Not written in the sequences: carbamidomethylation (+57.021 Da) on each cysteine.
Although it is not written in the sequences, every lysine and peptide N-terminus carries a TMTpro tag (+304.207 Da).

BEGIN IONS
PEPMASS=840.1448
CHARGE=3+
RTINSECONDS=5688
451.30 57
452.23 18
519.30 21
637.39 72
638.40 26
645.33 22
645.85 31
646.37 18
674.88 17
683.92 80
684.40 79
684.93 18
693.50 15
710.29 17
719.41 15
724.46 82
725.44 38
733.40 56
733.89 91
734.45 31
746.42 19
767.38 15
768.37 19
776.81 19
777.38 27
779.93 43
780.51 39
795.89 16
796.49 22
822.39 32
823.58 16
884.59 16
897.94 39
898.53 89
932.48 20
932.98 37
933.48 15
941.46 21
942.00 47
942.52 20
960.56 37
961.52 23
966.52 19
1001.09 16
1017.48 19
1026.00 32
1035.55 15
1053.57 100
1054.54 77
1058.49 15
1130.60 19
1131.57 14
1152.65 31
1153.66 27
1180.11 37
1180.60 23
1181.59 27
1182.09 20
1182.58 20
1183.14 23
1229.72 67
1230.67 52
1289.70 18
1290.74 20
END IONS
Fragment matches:
ion	m/z
y1	451.30
y2	637.39
y3	724.46
y5	966.52
y6	1053.57
y7	1152.65
y8	1289.70
y8^2	645.33
y11^2	779.93
b2	519.30
b5	746.42
b7	960.56
b8	1017.48
b9	1130.60
b10	1229.72
b11^2	683.92
b12^2	733.89
b13^2	776.81
b15^2	897.94
b16^2	942.00
y6-18	1035.55
b11-18^2	674.88
a7 or b16-18^2	932.48
y1 iso1	452.23
y2 iso1	638.40
y3 iso1	725.44
b7 iso1	961.52
y6 iso1	1054.54
b9 iso1	1131.57
y7 iso1	1153.66
b10 iso1	1230.67
Shortlist:
1. VDLGGVDGLVHVSELSWK (near certain)
PTMs: only the fixed ones | Elemental formula: C102[13C]14H186N24[15N]4O33 | Error: +1.5 ppm | Intensity explained: 58% | Cleavages seen: 12 of 17 | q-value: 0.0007 | Cleavage: one end was not made by the enzyme | Stretches of unproven order: V1-D2, L3-G5, V6-D7, E14-L15

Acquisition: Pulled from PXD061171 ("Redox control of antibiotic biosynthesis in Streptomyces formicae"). The sample was sourced from Streptomyces formicae. Recorded for this sample: material: whole-cell biomass; medium: SFM agar; time: 5 days growth. Digest: trypsin. Run on Orbitrap Eclipse, fragmented with CID. Low-resolution MS/MS; allow 0.5 m/z on fragment masses.